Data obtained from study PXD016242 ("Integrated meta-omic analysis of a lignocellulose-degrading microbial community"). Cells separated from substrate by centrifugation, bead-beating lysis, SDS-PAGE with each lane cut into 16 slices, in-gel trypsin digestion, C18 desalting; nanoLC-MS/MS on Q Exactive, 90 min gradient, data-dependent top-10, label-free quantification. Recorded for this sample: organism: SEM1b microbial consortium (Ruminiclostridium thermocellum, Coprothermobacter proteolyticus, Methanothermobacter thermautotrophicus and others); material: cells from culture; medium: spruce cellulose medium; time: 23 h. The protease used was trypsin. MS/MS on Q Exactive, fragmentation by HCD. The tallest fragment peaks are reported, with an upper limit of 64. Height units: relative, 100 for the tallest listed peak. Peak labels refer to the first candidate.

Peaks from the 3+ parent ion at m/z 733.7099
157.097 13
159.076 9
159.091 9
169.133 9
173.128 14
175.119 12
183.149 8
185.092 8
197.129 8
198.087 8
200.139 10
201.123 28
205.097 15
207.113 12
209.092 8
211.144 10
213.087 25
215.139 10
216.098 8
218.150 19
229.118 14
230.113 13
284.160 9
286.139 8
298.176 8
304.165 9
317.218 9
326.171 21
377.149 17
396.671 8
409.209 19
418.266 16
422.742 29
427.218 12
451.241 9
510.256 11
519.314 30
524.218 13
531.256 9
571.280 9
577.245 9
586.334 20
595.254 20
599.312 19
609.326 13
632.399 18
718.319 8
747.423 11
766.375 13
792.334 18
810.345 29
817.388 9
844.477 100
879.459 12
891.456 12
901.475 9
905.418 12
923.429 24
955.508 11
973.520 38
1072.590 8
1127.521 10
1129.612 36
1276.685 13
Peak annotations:
| m/z | ion |
|---|---|
| 218.150 | y2 +AK |
| 317.218 | y3 +V |
| 418.266 | y4 +T |
| 519.314 | y5 +T |
| 632.399 | y6 +I |
| 747.423 | y7 +D |
| 844.477 | y8 +P |
| 422.742 | y8 2+ |
| 973.520 | y9 +E |
| 1072.590 | y10 +V |
| 1129.612 | y11 +G |
| 1276.685 | y12 +F |
| 159.076 | b2 +TG |
| 230.113 | b3 +A |
| 377.149 | b4 +M(ox) |
| 524.218 | b5 +F |
| 595.254 | b6 +A |
| 810.345 | b8 +SQ |
| 923.429 | b9 +L |
| 1127.521 | b11 +FG |
| 200.139 | y2-H2O |
| 201.123 | y2-NH3 |
| 955.508 | y9-H2O |
| 531.256 | b6-CH4SO |
| 577.245 | b6-H2O |
| 792.334 | b8-H2O |
| 905.418 | b9-H2O |
| 157.097 | int(GV) |
| 185.092 | int(PD-CO) |
| 197.129 | int(IT-H2O) |
| 198.087 | int(SQ-H2O) |
| 205.097 | int(FG) |
| 213.087 | int(PD) |
| 215.139 | int(IT) |
| 216.098 | int(SQ) |
| 229.118 | int(VE) |
| 286.139 | int(GVE) |
| 304.165 | int(FGV) |
| 326.171 | int(VEP) |
| 427.218 | int(PDIT) |
Best hit: TGAM(ox)FASQLFGVEPDITTVAK
Estimated confidence: 0.99
PTMs: oxidation on M4
Elemental formula: C98H155N23O32S
Calculated mass: 2198.0929 Da
Matched intensity: 73%
Backbone bonds with an ion: 17 of 20
From protein: Acetylornithine aminotransferase (argD, O27392)
Residues: 226-246
Protein's organism: Methanothermobacter thermautotrophicus
Measured neutral mass: 2198.108 Da
Order not shown by the fragments: T1-G2, S7-Q8, A20-K21